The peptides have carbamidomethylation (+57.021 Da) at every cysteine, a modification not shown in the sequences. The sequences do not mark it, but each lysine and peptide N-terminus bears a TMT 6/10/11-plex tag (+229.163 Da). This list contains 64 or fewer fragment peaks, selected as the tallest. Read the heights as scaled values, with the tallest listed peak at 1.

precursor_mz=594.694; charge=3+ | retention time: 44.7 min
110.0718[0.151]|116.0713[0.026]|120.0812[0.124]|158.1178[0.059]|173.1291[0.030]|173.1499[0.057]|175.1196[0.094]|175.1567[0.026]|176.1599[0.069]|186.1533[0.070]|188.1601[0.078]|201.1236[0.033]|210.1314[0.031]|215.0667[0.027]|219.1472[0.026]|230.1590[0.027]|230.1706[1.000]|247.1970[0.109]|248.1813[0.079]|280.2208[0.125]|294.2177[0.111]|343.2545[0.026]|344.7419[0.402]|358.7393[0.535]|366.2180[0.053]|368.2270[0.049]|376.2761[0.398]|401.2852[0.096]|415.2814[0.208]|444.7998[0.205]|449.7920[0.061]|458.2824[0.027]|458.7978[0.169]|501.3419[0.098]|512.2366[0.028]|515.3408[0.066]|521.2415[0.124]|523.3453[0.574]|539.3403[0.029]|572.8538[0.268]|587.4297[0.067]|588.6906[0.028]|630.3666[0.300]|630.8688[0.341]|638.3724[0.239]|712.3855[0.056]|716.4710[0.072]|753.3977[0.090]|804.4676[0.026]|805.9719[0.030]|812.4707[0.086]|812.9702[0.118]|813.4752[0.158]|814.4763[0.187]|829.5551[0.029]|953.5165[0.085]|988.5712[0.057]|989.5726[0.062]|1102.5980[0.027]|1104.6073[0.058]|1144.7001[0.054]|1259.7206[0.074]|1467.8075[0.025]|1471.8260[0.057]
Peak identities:
376.2761 y1
523.3453 y2
638.3724 y3
753.3977 y4
587.4297 b1
294.2177 b1^2
458.7978 b4^2
515.3408 b5^2
1144.7001 b6
572.8538 b6^2
1259.7206 b7
630.3666 b7^2
449.7920 b4-H2O^2
588.6906 p-H2O^3
120.0812 immonium F
230.1706 tag ion
630.8688 b7^2 M+1
Interpretation: KVETIDDFK
How sure: 0.90
Close rivals: KEVTIDDFK - 0.10
Two adjacent residues could be the other way round.
Monoisotopic mass: 1781.0543 Da
Explained intensity: 49%
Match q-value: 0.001
Protein's organism: Mus musculus
Order not shown by the fragments: V2-T4

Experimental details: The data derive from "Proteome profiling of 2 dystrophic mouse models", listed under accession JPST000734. The biological material was derived from Mus musculus. For digestion, trypsin was used. Note that the data were acquired on Q Exactive with HCD fragmentation.